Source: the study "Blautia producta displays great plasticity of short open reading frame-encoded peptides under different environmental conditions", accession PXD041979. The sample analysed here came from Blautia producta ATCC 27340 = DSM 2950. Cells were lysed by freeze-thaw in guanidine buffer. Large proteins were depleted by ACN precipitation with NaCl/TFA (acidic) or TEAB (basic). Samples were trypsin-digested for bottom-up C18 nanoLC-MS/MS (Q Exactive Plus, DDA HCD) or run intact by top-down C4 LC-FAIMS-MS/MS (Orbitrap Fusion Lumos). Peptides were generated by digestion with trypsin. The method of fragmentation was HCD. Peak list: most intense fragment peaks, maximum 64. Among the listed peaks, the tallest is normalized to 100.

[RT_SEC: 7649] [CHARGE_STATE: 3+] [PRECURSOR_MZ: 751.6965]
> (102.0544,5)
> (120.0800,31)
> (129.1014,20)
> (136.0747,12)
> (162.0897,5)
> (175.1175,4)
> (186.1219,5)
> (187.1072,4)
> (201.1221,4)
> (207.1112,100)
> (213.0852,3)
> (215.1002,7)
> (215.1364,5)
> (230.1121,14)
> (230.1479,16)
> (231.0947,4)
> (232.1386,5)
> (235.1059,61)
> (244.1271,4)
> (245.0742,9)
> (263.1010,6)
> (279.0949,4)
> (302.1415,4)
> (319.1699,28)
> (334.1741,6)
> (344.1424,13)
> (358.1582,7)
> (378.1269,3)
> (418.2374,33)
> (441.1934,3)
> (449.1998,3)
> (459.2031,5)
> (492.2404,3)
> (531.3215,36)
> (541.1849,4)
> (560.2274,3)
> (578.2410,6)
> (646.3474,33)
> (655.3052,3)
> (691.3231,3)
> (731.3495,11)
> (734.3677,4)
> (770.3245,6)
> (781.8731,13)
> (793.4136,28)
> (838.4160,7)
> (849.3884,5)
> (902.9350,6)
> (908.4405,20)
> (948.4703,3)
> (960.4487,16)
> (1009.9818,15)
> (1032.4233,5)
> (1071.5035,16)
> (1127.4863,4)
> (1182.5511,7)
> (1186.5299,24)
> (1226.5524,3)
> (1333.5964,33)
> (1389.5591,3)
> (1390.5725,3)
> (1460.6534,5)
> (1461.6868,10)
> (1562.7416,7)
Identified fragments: y1 +R 175.1175, y2 +G 232.1386, y3 +S 319.1699, y4 +V 418.2374, y5 +L 531.3215, y6 +D 646.3474, y7 +F 793.4136, y8 +D 908.4405, y9 +Y 1071.5035, y10 +D 1186.5299, y11 +F 1333.5964, y12 +K 1461.6868, y12^2 731.3495, y13 +T 1562.7416, y13^2 781.8731, y14^2 +I 838.4160, y15^2 +E 902.9350, y16^2 +N[Deamidated] 960.4487, y17^2 +V 1009.9818, b2 +SF 235.1059, b3 +V 334.1741, b4 +N[Deamidated] 449.1998, b5 +E 578.2410, b6 +I 691.3231, b10 1182.5511, b12 +YD 1460.6534, y3-NH3 302.1415, b5-H2O 560.2274, a2 207.1112, internal VS 187.1072, internal VN[Deamidated] 215.1002, internal IT 215.1364, internal TK 230.1479, internal VSG 244.1271, internal N[Deamidated]E 245.0742, internal FD 263.1010, internal DY 279.0949, internal VN[Deamidated]E 344.1424, internal N[Deamidated]EI 358.1582, internal DFD 378.1269, internal N[Deamidated]EIT 459.2031, internal TKFD 492.2404, internal FDYD 541.1849, imm E 102.0544, imm F 120.0800, imm Y 136.0747
Proposed sequence: SFVN[Deamidated]EITKFDYDFDLVSGR, 99%
Modified residues: deamidation on N4
Chemical formula: C103H149N23O34
Mass error: +1.7 ppm
Explained intensity: 87%
Protein match: HPr family phosphocarrier protein (GXM18_20570, A0ABX6JC16)
Position in protein: 16-34
Taxon: Blautia producta
Order taken from the database: S1-F2